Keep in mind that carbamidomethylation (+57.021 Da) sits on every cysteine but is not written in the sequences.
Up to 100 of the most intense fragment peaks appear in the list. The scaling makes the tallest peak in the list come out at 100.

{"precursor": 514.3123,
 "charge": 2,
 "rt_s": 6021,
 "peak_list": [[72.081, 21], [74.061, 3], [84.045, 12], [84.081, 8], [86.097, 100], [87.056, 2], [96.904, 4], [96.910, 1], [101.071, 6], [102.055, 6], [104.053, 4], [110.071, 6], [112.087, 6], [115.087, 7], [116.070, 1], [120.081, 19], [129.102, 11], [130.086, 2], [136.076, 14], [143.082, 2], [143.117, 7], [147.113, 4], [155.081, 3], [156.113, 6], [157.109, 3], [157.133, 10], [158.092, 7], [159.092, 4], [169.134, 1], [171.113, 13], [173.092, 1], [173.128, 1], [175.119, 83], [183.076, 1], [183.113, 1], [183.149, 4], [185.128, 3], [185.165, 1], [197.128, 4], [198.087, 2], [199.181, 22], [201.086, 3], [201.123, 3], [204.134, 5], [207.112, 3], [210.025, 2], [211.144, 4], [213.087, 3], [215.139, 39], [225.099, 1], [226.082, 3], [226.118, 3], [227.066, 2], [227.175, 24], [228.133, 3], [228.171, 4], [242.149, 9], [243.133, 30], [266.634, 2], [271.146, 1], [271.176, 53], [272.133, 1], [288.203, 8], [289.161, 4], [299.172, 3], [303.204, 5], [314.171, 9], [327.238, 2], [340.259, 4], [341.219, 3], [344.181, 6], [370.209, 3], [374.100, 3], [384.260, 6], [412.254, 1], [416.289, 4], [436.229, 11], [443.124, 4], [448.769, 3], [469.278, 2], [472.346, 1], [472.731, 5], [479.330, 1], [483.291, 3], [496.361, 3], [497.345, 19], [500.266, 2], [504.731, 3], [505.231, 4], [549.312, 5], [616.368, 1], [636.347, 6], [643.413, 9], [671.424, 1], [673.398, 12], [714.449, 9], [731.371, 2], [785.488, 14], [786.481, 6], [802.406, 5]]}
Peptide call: LEAAGAVLVGK
Probability correct: 99%
Precursor error: +2.6 ppm
Explained intensity: 36%
Backbone bonds with an ion: 7 of 10
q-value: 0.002
Measured neutral mass: 1026.610 Da
Order not fixed by the main ion series: L1-E2, G5-V7
Peak annotations: [(147.113, "y1"), (204.134, "y2"), (303.204, "y3"), (416.289, "y4"), (643.413, "y7"), (714.449, "y8"), (785.488, "y9"), (243.133, "b2"), (314.171, "b3"), (129.102, "y1-H2O"), (130.086, "y1-NH3"), (215.139, "a2"), (228.133, "GAV internal"), (299.172, "AGAV internal"), (341.219, "GAVL internal"), (72.081, "immonium V"), (84.045, "immonium E-H2O"), (84.081, "immonium K-NH3"), (86.097, "immonium L/I"), (102.055, "immonium E")]

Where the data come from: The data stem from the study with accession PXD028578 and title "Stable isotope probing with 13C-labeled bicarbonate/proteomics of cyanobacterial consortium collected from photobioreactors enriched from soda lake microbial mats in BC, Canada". The material is from Phormidium sp. OSCR. Recorded for this sample: material: cell pellet; treatment: 13C-bicarbonate (2% 13C); setting: stirred photobioreactor, 16:8 h light:dark. The digestion used trypsin. Spectra from Q Exactive, fragmentation method HCD.